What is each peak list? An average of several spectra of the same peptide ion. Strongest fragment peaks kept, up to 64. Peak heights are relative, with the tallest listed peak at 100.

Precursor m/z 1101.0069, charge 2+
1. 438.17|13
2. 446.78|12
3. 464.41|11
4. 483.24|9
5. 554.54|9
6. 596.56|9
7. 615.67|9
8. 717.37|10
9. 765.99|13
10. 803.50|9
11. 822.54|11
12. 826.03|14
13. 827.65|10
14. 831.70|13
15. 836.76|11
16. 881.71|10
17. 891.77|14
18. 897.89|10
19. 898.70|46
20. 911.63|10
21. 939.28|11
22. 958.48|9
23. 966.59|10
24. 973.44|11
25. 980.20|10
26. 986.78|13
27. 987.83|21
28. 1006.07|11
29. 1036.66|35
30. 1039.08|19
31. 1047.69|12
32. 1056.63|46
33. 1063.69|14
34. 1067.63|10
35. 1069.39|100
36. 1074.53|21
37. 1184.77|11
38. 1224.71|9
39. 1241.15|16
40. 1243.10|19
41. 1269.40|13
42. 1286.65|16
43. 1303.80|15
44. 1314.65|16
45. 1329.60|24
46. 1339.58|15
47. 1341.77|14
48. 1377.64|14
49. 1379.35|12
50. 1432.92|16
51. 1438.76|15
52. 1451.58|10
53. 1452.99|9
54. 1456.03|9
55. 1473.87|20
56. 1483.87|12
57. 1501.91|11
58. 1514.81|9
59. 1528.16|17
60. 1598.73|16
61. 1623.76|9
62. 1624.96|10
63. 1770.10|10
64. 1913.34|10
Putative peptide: [+42.0106]-SEGVEAIVANDNGTDQVNGNR
ID confidence: very likely, 90%
Alternatives: none found
Molecular formula: C87H141N29O38; Source protein: Auxin transporter protein 1 (AUX1, Q96247); Location: 2-22; Organism: Arabidopsis thaliana; Stretches of unproven order: E2-A6, N10-D11, N12-D15, Q16-R21
Ions assigned:
615.67: b6
827.65: b8
898.70: b9
1036.66: y20 2+
1056.63: y10-H2O
1074.53: y10
1224.71: b12-NH3
1286.65: y12-NH3
1303.80: y12
1473.87: y14
1514.81: b15
1624.96: b16-H2O

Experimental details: Organism: Arabidopsis thaliana. Peptide fragmentation: CID. Fragment tolerance: 0.5 m/z.